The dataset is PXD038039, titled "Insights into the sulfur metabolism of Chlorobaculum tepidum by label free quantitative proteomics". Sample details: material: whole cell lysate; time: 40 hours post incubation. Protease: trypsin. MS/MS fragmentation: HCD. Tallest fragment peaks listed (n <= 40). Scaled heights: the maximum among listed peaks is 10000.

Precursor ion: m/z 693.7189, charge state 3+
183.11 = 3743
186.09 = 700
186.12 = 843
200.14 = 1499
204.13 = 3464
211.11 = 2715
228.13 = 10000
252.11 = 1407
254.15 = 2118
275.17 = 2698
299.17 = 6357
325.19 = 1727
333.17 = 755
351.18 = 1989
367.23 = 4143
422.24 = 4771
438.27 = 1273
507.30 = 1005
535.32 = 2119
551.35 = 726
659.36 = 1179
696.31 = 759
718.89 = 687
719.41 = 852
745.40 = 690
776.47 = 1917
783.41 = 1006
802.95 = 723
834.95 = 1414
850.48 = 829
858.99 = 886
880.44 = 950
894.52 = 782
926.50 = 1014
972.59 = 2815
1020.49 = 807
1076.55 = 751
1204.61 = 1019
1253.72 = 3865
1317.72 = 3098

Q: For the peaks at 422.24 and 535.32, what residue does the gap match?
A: The residue mass of leucine or isoleucine (L/I) is 113.08, which matches the gap of 113.08.

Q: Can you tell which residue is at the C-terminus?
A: K, that is, lysine.

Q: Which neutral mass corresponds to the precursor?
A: With 1.00728 as the proton mass, (m/z − 1.00728) × 3 = 2078.135 Da.

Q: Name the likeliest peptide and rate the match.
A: LNAIVNHPTM(ox)PVQIIFAGK
Match probability: 99%

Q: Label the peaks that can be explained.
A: 204.13 [y2] | 275.17 [y3] | 422.24 [y4] | 535.32 [y5] | 776.47 [y7] | 438.27 [y8²⁺] | 972.59 [y9] | 1317.72 [y12] | 659.36 [y12²⁺] | 926.50 [y17²⁺] | 228.13 [b2] | 299.17 [b3] | 1204.61 [b11] | 186.12 [y2-H2O] | 1253.72 [y12-CH4SO] | 718.89 [y13-H2O²⁺] | 211.11 [b2-NH3] | 745.40 [b7-NH3] | 200.14 [a2] | 186.09 [int. NA] | 252.11 [int. NH] | 325.19 [int. PVQ] | 351.18 [int. VNH] | 551.35 [int. PVQII]

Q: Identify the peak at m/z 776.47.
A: m/z 776.47 is assigned as y7, that is, the last 7 residues (QIIFAGK), charge 1+.

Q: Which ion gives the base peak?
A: The m/z 228.13 peak is b2, meaning the first 2 residues (LN), charge 1+.

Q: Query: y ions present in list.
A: y2, y3, y4, y5, y7, y8, y9, y12 and y17.